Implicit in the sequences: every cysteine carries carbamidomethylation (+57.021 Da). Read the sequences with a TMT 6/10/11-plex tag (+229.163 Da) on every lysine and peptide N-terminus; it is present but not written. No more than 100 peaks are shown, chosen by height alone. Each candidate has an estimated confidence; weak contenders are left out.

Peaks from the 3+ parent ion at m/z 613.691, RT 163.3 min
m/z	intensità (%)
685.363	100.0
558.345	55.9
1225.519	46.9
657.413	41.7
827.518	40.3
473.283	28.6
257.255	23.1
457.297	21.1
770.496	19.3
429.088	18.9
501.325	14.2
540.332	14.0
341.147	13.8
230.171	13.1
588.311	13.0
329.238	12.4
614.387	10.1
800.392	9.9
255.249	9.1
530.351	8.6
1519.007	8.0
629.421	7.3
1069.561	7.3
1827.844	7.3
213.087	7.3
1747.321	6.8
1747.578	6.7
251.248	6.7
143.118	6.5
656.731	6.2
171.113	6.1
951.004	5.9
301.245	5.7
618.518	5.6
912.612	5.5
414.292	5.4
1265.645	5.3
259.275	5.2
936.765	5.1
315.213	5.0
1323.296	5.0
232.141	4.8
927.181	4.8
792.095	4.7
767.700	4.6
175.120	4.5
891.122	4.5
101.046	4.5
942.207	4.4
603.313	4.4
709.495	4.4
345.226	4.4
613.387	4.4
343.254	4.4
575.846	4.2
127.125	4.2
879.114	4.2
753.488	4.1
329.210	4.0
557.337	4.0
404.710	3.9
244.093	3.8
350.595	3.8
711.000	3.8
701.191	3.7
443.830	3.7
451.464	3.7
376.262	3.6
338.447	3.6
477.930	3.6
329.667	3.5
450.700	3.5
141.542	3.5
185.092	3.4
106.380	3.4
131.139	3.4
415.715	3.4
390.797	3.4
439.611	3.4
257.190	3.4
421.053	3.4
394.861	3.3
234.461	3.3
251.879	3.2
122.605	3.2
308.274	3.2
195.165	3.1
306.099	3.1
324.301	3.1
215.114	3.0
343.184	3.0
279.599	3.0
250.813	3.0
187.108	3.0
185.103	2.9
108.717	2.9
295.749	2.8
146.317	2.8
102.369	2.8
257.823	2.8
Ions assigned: 127.125 reporter ion | 131.139 reporter ion | 143.118 internal LG-CO | 171.113 internal LG | 175.120 y1 | 185.092 internal DP-CO | 213.087 internal DP | 215.114 y2-NH3 | 230.171 tag ion | 232.141 y2 | 244.093 internal DQ | 301.245 a1 | 329.238 b1 | 341.147 internal PDQ | 343.184 y6^2 | 345.226 y3 | 457.297 b2 | 473.283 y4 | 530.351 a3 | 540.332 b3-H2O | 558.345 b3 | 588.311 y5 | 629.421 a4 | 657.413 b4 | 685.363 y6 | 770.496 b5 | 800.392 y7 | 827.518 b6 | 1069.561 y10
Top candidate: VQTVLGLVDPDQLGR (99%)
Mods: only the fixed ones
Molecular formula: C78[13C]4H140N21[15N]O25
Monoisotopic mass: 1838.0465 Da
Matched intensity: 54%
Backbone bonds with an ion: 13 of 14
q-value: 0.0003
Source protein: N-acetyltaurine hydrolase (A0A3Q2EGX4)
Position in protein: 8-22
Taxon: Cyprinodon variegatus
Residues the ladder does not order: L7-V8

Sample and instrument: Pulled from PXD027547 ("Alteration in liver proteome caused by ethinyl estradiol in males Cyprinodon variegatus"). The analysed material came from Cyprinodon variegatus. Recorded for this sample: run type: fraction series; material: liver; sex: male; TMT mix: 5 ethinyl estradiol 100 ng/L pools and 5 solvent control (DMSO) pools; time: 7 days exposure. The protease here was trypsin. Measured on LTQ Orbitrap Elite.